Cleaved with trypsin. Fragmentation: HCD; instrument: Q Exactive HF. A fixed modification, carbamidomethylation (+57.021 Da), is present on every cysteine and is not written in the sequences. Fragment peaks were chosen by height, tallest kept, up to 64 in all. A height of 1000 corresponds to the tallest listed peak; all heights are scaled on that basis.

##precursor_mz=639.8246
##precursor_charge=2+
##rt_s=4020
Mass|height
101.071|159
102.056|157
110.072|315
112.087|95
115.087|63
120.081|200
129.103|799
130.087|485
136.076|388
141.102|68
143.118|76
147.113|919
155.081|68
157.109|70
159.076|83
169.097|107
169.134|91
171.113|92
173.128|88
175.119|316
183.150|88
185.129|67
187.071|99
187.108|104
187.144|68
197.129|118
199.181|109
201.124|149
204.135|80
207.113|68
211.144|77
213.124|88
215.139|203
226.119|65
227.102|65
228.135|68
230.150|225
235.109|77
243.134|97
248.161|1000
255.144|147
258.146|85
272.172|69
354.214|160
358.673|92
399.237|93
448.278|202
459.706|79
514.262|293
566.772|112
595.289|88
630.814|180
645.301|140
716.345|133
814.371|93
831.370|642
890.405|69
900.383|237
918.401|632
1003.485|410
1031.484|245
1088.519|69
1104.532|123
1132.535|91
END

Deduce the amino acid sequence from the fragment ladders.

Precursor m/z 639.8246, charge 2+, neutral mass 1277.635 Da.

y ladder from the C-terminus, baseline water + proton = 19.018:
y1 147.113: +128.095 = K
y2 248.161: +101.048 = T
y4 448.278: +200.117 = possibly L/I + S, or T + V
Beyond the last y ion, up to the whole peptide (MH+): 830.36 = a gap of unknown composition

Stepping through the b ions from the N-terminus, beginning from a proton (1.007):
b? 399.237: +398.230 = a gap of unknown composition
b? 514.262: +115.025 = D
b? 645.301: +131.039 = M
b? 716.345: +71.044 = A
b? 831.370: +115.025 = D
b? 918.401: +87.031 = S
b? 1031.484: +113.083 = L/I
b? 1132.535: +101.051 = T
Whole peptide (MH+, less water) minus the last b ion: 128.10 = K

These steps get as far as [gap 398.230]DMADSLTK, leaving the gaps open. Any L could be I.

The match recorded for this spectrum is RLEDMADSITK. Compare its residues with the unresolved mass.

398.230 = RLE (calculated 398.228)
Calculated mass 1277.629 Da; observed 1277.635 Da.

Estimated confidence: 0.99
Ion assignments:
  147.113 y1
  248.161 y2
  448.278 y4
  399.237 b3
  514.262 b4
  645.301 b5
  716.345 b6
  358.673 b6(2+)
  831.370 b7
  918.401 b8
  459.706 b8(2+)
  1031.484 b9
  1132.535 b10
  566.772 b10(2+)
  129.103 y1-H2O
  130.087 y1-NH3
  230.150 y2-H2O
  1104.532 y10-H2O
  900.383 b8-H2O
  890.405 a8
  1003.485 a9
  630.814 prec-H2O(2+)
  159.076 internal AD-CO
  173.128 internal SI-CO
  187.071 internal AD
  187.144 internal IT-CO
  197.129 internal IT-H2O
  201.124 internal SI
  215.139 internal IT
  243.134 internal LE
  102.056 imm. E
  112.087 imm. R-NH3